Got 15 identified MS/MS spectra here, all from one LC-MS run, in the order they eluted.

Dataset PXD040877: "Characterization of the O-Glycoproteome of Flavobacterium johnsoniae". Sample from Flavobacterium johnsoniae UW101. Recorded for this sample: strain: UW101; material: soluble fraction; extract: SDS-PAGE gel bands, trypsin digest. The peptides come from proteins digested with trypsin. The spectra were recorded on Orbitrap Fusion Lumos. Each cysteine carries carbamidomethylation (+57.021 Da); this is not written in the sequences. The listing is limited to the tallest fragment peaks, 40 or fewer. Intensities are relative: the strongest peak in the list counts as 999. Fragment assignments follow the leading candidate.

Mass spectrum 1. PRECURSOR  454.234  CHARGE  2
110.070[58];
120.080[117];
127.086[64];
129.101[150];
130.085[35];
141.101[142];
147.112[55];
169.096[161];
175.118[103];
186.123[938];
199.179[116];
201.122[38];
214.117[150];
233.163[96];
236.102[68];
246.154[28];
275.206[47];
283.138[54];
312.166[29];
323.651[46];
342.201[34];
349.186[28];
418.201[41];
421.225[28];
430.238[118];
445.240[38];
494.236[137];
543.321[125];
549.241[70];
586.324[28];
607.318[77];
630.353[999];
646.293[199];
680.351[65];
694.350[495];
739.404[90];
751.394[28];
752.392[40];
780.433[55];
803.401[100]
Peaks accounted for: 175.118 y1, 246.154 y2, 494.236 y4, 607.318 y5, 694.350 y6, 214.117 b2, 430.238 y4-CH4SO, 543.321 y5-CH4SO, 630.353 y6-CH4SO, 283.138 b3-H2O, 186.123 a2
Suggested sequence: NVSITM(ox)AR (firm, 99%)

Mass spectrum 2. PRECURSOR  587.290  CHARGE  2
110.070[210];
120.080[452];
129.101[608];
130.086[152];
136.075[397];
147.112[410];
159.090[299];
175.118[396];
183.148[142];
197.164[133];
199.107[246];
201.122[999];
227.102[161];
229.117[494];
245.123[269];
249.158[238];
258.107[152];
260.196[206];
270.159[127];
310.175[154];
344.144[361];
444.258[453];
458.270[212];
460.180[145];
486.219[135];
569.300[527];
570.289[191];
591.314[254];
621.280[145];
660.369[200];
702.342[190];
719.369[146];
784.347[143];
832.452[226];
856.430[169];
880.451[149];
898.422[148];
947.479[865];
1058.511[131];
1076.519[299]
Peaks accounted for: 175.118 y1, 621.280 y5, 784.347 y6, 249.158 a2, 136.075 immonium Y
Suggested sequence: YLLYSTEER (good, 90%)

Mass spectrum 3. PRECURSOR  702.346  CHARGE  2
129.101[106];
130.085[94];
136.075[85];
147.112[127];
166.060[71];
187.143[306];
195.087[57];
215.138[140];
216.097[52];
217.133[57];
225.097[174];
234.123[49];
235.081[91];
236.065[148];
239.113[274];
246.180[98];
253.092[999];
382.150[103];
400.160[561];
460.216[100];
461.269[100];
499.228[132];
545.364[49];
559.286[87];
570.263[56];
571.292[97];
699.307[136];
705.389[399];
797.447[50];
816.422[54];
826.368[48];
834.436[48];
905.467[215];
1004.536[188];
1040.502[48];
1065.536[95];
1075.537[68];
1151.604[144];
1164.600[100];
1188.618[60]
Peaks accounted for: 147.112 y1, 246.180 y2, 461.269 y4, 705.389 y6, 834.436 y7, 905.467 y8, 1004.536 y9, 1151.604 y10, 253.092 b2, 400.160 b3, 499.228 b4, 570.263 b5, 699.307 b6, 129.101 y1-H2O, 130.085 y1-NH3, 816.422 y7-H2O, 235.081 b2-H2O, 382.150 b3-H2O, 225.097 a2, 216.097 internal-SQ, 460.216 internal-PFSQ, 559.286 internal-PFSQV
Suggested sequence: DHFVAEPFSQVK (firm, 99%)

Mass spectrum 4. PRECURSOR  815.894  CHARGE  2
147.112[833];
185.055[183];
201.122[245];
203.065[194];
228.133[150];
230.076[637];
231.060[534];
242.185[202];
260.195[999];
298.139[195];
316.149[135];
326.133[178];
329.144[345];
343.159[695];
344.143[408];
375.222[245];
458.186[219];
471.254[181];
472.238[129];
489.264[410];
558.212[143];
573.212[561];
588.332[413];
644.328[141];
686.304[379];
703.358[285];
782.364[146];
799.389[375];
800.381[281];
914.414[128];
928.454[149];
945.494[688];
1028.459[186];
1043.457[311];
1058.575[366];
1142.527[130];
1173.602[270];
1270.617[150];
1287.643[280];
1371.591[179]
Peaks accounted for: 147.112 y1, 260.195 y2, 375.222 y3, 489.264 y4, 588.332 y5, 703.358 y6, 945.494 y8, 1058.575 y9, 1173.602 y10, 1287.643 y11, 644.328 y11++, 231.060 b2, 344.143 b3, 458.186 b4, 573.212 b5, 1043.457 b9, 1142.527 b10, 1371.591 b12, 242.185 y2-H2O, 471.254 y4-H2O, 472.238 y4-NH3, 799.389 y7-H2O, 800.381 y7-NH3, 1270.617 y11-NH3, 326.133 b3-H2O, 203.065 a2, 316.149 a3, 228.133 internal-IN, 230.076 internal-ND, 329.144 internal-NDV, 343.159 internal-DIN
Suggested sequence: DDINDLKNDVNDLK (firm, 99%)

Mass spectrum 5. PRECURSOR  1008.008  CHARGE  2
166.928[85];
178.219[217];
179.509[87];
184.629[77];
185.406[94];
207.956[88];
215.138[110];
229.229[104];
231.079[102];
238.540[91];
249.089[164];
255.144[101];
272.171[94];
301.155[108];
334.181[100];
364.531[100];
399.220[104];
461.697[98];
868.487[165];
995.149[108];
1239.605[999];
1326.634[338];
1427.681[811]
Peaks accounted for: 272.171 y2, 868.487 y8, 1239.605 y11, 1326.634 y12, 1427.681 y13, 255.144 y2-NH3, 215.138 internal-TL, 231.079 internal-M(ox)T-H2O, 249.089 internal-M(ox)T, 399.220 internal-LTSP
Suggested sequence: ILM(ox)TLTSPNCPVAESLPR (good, 90%)

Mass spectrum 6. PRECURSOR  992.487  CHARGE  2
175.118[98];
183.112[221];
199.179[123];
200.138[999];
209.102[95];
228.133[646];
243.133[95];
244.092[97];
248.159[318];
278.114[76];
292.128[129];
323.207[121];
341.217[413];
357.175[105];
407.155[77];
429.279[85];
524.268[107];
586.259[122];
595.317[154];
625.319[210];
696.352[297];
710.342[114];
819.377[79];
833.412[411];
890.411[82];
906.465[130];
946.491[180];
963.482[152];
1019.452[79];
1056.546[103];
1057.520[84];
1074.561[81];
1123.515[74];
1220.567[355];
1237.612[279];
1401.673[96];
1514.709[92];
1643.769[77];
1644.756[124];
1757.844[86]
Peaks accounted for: 248.159 y2, 524.268 y4, 625.319 y5, 696.352 y6, 833.412 y7, 946.491 y8, 1074.561 y9, 1237.612 y10, 1514.709 y12, 1643.769 y13, 228.133 b2, 341.217 b3, 1056.546 y9-H2O, 1057.520 y9-NH3, 323.207 b3-H2O, 200.138 a2, 209.102 internal-HA, 243.133 internal-LE, 244.092 internal-EN, 278.114 internal-NY, 292.128 internal-YQ, 357.175 internal-LEN, 407.155 internal-ENY
Suggested sequence: NLLENYYQLHATFETK (firm, 99%)

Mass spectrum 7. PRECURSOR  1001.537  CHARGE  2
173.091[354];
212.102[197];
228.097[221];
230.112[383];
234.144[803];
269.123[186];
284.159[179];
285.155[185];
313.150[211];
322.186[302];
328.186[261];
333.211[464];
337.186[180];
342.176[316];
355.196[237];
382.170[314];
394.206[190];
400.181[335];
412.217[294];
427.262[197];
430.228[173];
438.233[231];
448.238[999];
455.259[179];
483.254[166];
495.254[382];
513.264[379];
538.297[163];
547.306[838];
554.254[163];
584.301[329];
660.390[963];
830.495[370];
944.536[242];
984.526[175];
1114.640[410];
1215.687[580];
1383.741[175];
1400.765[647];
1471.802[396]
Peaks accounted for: 234.144 y2, 333.211 y3, 448.238 y4, 547.306 y5, 660.390 y6, 830.495 y8, 944.536 y9, 1114.640 y11, 1215.687 y12, 1400.765 y14, 1471.802 y15, 173.091 b2, 230.112 b3, 430.228 y4-H2O, 984.526 y10-NH3, 1383.741 y14-NH3, 212.102 b3-H2O, 313.150 b4-H2O, 400.181 b5-H2O, 513.264 b6-H2O, 584.301 b7-H2O, 285.155 internal-IGN, 328.186 internal-IVD, 342.176 internal-IGNG
Suggested sequence: TAGTSLAGQTIGNGIIVDVSK (firm, 99%)

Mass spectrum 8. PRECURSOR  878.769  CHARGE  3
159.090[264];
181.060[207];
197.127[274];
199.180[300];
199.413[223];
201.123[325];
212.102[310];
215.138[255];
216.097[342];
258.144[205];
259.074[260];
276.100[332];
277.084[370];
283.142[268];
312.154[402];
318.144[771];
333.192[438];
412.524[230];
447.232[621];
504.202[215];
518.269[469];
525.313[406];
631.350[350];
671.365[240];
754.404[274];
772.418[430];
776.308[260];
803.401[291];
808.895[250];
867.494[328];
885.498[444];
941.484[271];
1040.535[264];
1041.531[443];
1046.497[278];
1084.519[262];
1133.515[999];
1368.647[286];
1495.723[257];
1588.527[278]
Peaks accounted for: 333.192 y2, 447.232 y3, 518.269 y4, 631.350 y5, 803.401 y7, 1046.497 y9, 1133.515 y10, 216.097 b2, 671.365 b6, 772.418 b7, 885.498 b8, 754.404 b7-H2O, 867.494 b8-H2O, 197.127 internal-LT-H2O, 215.138 internal-LT, 259.074 internal-M(ox)E-H2O, 276.100 internal-GAM(ox), 277.084 internal-M(ox)E, 159.090 immonium W
Suggested sequence: SQKVDLTILGAM(ox)EVSENGDIANWK (good, 90%)

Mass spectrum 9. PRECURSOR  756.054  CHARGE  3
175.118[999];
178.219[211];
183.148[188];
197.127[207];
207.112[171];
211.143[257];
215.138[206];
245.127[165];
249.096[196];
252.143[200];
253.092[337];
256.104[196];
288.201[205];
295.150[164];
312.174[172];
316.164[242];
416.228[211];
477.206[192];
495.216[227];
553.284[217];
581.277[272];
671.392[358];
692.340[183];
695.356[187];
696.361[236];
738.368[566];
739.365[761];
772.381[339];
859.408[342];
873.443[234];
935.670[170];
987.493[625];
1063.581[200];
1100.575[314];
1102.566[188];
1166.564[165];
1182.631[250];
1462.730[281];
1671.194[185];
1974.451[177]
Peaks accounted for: 175.118 y1, 288.201 y2, 671.392 y5, 987.493 y8, 1100.575 y9, 1462.730 y12, 495.216 b4, 1166.564 b10, 477.206 b4-H2O, 873.443 b8-H2O, 215.138 a2
Suggested sequence: ELHDPVLSFQLSNDFHVLR (good, 90%)

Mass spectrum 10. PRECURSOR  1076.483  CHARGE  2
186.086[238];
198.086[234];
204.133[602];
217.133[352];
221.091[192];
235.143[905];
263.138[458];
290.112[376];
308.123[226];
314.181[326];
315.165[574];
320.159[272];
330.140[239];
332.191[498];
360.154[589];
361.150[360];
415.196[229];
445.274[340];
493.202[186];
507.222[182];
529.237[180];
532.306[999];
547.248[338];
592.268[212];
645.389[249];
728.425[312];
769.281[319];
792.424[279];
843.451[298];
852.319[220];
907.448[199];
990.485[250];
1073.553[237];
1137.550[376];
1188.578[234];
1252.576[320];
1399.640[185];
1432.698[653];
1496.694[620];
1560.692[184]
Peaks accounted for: 204.133 y2, 332.191 y3, 445.274 y4, 532.306 y5, 645.389 y6, 792.424 y7, 907.448 y8, 1560.692 y13, 263.138 b2, 320.159 b3, 592.268 b6, 314.181 y3-H2O, 315.165 y3-NH3, 728.425 y7-CH4SO, 843.451 y8-CH4SO, 990.485 y9-CH4SO, 1137.550 y10-CH4SO, 1252.576 y11-CH4SO, 1399.640 y12-CH4SO, 1496.694 y13-CH4SO, 235.143 a2, 186.086 internal-AN, 221.091 internal-YG, 290.112 internal-YGS-H2O, 308.123 internal-YGS, 330.140 internal-GSAN, 360.154 internal-PFD, 507.222 internal-PFDF, 769.281 internal-PFDFM(ox)D
Suggested sequence: VYGSANPFDFM(ox)DM(ox)ISLQGK (firm, 99%)

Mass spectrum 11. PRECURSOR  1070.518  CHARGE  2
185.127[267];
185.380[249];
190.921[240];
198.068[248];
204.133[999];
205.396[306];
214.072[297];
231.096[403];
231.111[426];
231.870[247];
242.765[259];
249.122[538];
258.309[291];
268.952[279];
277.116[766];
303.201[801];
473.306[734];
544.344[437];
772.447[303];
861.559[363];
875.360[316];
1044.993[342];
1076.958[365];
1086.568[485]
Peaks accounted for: 204.133 y2, 303.201 y3, 473.306 y5, 544.344 y6, 772.447 y8, 1086.568 y11, 185.127 b2, 231.096 internal-TE, 231.111 internal-FT-H2O, 249.122 internal-FT
Suggested sequence: ALFTEEEYAENADLAGLVGK (good, 90%)

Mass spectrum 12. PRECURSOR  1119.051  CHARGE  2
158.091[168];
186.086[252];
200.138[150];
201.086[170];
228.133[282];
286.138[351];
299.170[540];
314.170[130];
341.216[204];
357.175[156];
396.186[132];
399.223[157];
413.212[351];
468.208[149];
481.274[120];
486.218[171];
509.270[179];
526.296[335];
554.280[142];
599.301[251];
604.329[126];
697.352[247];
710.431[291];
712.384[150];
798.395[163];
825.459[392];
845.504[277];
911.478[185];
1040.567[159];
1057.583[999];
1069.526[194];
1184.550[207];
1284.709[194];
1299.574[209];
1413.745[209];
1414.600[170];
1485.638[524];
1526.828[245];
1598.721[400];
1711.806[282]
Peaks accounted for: 710.431 y5, 825.459 y6, 1069.526 y8, 1184.550 y9, 1299.574 y10, 1414.600 y11, 1485.638 y12, 1598.721 y13, 1711.806 y14, 186.086 b2, 299.170 b3, 413.212 b4, 526.296 b5, 396.186 b4-NH3, 509.270 b5-NH3, 158.091 a2, 200.138 internal-LN-CO, 228.133 internal-LN, 341.216 internal-LNI
Suggested sequence: NALNILLADDDEDDRLFFK (firm, 99%)
Likely co-fragmented peptide: AELGDLLLENIPDKLNETLK [z=2] - 201.086 b2, 314.170 b3, 486.218 b5, 599.301 b6, 604.329 y5, 712.384 b7, 845.504 y7, 1057.583 y9, 1284.709 y11, 1413.745 y12, 1526.828 y13

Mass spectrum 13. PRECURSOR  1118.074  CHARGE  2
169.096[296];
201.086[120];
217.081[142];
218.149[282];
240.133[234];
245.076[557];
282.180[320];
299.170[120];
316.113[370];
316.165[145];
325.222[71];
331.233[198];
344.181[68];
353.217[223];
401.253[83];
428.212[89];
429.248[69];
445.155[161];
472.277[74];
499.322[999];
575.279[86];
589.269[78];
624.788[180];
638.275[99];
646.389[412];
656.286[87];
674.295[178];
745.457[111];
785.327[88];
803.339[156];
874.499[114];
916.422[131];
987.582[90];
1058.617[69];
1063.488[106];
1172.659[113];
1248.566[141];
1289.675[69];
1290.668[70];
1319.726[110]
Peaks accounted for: 218.149 y2, 331.233 y3, 499.322 y5, 646.389 y6, 745.457 y7, 874.499 y8, 987.582 y9, 1058.617 y10, 1172.659 y11, 1319.726 y12, 245.076 b2, 316.113 b3, 445.155 b4, 674.295 b6, 803.339 b7, 916.422 b8, 1063.488 b9, 589.269 b10++, 1248.566 b11, 624.788 b11++, 656.286 b6-H2O, 785.327 b7-H2O, 217.081 a2, 169.096 internal-PA, 201.086 internal-EA, 282.180 internal-PAI, 299.170 internal-NAL, 316.165 internal-FPA, 344.181 internal-TEL, 353.217 internal-PAIA, 428.212 internal-NALE, 429.248 internal-FPAI, 472.277 internal-KTEL
Suggested sequence: DEAEKTELFNALEVFPAIAK (firm, 99%)

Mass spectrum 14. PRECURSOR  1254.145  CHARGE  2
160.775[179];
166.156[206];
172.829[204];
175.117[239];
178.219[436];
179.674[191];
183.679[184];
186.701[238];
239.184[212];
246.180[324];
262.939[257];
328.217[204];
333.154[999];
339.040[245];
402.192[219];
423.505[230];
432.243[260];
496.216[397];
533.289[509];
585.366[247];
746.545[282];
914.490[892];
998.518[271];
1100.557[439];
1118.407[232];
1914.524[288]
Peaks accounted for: 246.180 y2, 432.243 y4, 533.289 y5, 914.490 y9, 1100.557 y11, 333.154 b3, 496.216 b4
Suggested sequence: GFQYVLDGSTLLLADGPNITADVK (good, 90%)

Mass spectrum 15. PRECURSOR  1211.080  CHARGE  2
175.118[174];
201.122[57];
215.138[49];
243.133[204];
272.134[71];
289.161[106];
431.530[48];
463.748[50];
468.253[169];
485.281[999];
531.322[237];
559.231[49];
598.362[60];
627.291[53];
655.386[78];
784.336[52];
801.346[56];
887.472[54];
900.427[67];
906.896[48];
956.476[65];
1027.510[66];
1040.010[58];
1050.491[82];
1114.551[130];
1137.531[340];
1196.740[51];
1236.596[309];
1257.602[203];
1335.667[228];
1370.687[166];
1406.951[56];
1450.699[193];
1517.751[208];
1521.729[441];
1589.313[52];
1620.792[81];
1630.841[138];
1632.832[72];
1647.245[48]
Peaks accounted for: 175.118 y1, 289.161 y2, 485.281 y4, 598.362 y5, 655.386 y6, 1050.491 y9, 1137.531 y10, 1236.596 y11, 1335.667 y12, 1450.699 y13, 1521.729 y14, 1620.792 y15, 243.133 b2, 900.427 b8, 272.134 y2-NH3, 468.253 y4-NH3, 784.336 b7-NH3, 215.138 a2, 201.122 internal-VT
Suggested sequence: IEVTEDNVADVVSM(ox)M(ox)TGIPVNR (firm, 99%)